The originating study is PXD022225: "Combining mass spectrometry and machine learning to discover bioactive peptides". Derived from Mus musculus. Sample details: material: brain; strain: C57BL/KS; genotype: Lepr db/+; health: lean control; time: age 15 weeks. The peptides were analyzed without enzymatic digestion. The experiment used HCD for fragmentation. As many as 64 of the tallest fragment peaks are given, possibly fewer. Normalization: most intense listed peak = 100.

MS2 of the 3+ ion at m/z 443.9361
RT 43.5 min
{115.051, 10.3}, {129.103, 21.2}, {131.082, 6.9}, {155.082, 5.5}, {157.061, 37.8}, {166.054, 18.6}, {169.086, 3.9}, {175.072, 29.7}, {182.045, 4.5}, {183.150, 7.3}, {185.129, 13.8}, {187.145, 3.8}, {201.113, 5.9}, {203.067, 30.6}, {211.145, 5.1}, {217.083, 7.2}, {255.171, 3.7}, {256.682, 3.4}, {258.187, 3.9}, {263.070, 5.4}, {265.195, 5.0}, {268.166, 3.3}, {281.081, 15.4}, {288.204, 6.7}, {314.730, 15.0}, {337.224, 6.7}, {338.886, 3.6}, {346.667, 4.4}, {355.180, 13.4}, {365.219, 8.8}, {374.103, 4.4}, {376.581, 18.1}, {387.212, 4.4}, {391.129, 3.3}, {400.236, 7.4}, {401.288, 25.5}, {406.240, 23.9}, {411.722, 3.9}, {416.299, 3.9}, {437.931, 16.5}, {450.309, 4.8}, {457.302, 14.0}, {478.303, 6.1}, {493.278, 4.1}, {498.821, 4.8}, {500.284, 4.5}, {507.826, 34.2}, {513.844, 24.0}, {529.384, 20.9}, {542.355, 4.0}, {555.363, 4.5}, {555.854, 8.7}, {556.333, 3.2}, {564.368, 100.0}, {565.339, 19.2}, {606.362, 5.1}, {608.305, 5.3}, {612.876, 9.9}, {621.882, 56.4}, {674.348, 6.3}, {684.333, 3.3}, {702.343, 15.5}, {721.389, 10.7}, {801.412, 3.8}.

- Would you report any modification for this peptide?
  No reportable modification.

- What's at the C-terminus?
  Residue: leucine or isoleucine (L/I).

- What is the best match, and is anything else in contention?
  1. SDTLREVKLRI | confident

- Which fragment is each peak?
  175.072 → a2
203.067 → b2
217.083 → internal-DT
256.682 → y4-17^2+
265.195 → y4^2+
288.204 → y2
314.730 → y5^2+
376.581 → y9^3+
401.288 → y3
437.931 → precursor-18^3+
457.302 → y7^2+
500.284 → internal-TLRE
513.844 → y8^2+
529.384 → y4
555.363 → y9-18^2+
555.854 → y9-17^2+
564.368 → y9^2+
612.876 → y10-18^2+
621.882 → y10^2+
674.348 → a6
684.333 → b6-18
702.343 → b6
801.412 → b7